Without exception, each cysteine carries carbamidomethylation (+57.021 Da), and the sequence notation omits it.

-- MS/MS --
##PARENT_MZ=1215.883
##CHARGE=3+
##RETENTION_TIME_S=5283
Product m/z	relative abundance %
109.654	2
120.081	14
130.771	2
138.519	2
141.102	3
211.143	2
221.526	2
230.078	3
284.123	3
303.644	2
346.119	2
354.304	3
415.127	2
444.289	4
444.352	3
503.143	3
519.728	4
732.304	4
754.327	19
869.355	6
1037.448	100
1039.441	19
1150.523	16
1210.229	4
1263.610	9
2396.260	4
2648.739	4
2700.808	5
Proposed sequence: ISADCGQSWSDPILFNDFDDVLIPADSAFCNR, possible, 60%
Interpreted peaks: 120.081 = Imm-F, 211.143 = int(PI), 230.078 = int(ND), 284.123 = int(PAD), 346.119 = int(CGQ), 732.304 = b7, 754.327 = y6, 869.355 = y7, 1037.448 = y9, 1150.523 = y10, 1263.610 = y11

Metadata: The sample: material: cell pellet. The peptides result from digestion with trypsin. The peptides were measured on Q Exactive.